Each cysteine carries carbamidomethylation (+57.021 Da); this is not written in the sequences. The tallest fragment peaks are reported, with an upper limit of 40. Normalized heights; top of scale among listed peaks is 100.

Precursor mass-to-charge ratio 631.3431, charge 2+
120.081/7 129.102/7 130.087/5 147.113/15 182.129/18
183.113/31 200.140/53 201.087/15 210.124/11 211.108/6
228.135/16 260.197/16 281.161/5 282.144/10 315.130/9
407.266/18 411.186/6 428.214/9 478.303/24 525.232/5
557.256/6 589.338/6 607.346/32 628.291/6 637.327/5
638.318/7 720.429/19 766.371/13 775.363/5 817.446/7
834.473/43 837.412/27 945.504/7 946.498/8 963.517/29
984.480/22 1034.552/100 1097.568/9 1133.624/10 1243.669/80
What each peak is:
- immonium F, 120.081
- y1-18, 129.102
- y1-17, 130.087
- y1, 147.113
- a2, 200.140
- int AE, 201.087
- b2-18, 210.124
- b2-17, 211.108
- b2, 228.135
- y2, 260.197
- b3-18, 281.161
- b3-17, 282.144
- int AEN, 315.130
- y3, 407.266
- b4-17, 411.186
- b4, 428.214
- y4, 478.303
- b5-17, 525.232
- y5-18, 589.338
- y5, 607.346
- b6-18, 637.327
- b6-17, 638.318
- y6, 720.429
- b7-18, 766.371
- y7-17, 817.446
- y7, 834.473
- b8-18, 837.412
- y8-18, 945.504
- y8-17, 946.498
- y8, 963.517
- b9-18, 984.480
- y9, 1034.552
- b10-18, 1097.568
- y10, 1133.624
Best hit: QVAENIEAFLK, confident, 99%
Chemical formula: C57H92N14O18 | Theoretical neutral mass: 1260.6714 Da | Mass error: +0.2 ppm | From protein: Uncharacterized protein LOC113496853 (LOC113496853, A0A7E5VUK9) | Protein positions: 280-290 | Residues whose order the peaks leave open: none

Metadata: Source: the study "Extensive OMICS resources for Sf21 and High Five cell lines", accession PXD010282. Organisms in this study: Spodoptera frugiperda and Trichoplusia ni. The sample: strain: High Five; material: cells; extract: tryptic peptides, high pH reversed-phase prefractionated; method: MaxQuant Andromeda peak list, HCD FTMS. Cleaved with trypsin. Multiply charged fragments may be listed at their singly charged m/z, since the data were charge-deconvoluted.